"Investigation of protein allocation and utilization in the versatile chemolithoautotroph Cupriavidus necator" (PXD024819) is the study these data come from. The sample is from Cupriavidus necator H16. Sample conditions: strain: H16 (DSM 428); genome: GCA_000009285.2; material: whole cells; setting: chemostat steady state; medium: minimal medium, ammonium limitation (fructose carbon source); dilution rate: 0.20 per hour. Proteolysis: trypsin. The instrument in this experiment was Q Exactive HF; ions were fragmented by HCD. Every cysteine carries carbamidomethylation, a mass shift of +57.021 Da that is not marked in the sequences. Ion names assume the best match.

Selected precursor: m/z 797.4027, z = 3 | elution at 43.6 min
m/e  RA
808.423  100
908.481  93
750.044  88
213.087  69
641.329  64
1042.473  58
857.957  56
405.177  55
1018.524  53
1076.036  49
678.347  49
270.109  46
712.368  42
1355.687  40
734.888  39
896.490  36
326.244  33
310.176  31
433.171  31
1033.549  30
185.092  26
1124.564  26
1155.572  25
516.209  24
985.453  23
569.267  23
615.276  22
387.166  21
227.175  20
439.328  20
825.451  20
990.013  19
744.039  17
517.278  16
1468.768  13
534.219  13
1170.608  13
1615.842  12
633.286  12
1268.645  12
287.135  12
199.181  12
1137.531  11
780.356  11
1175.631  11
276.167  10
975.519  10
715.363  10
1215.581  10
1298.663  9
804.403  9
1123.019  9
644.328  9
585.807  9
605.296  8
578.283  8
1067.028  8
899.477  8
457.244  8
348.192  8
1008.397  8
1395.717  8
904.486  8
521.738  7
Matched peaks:
y2 310.176
y3 457.244
y5 641.329
y6 712.368
y7 825.451
y8 896.490
y9 1033.549
y9++ 517.278
y10 1170.608
y10++ 585.807
y12 1298.663
y13 1355.687
y13++ 678.347
y14 1468.768
y14++ 734.888
y15 1615.842
y15++ 808.423
y16++ 857.957
y17++ 908.481
y18++ 990.013
y19++ 1018.524
y20++ 1076.036
y21++ 1124.564
y21+++ 750.044
y17-H2O++ 899.477
y20-H2O++ 1067.028
int. PS 185.092
int. PD 213.087
int. PDG 270.109
int. TVF 348.192
int. PDGY 433.171
int. PDGYT 534.219
int. PDGYTV 633.286
Call: AAPDGYTVFIGGAHHAIAPSFYK (firm, 99%)
Error: +0.3 ppm
Bond coverage: 18 of 22
Species: Cupriavidus necator
Neutral mass: 2389.186 Da
Order taken from the database: G12-A13, P19-S20, Y22-K23
Apparently also in the isolation window: LIVIIGPCSIHDTR [z=2] - b2 227.175, y2 276.167, b3 326.244, b4 439.328, y8 985.453, y9 1042.473, y11 1268.645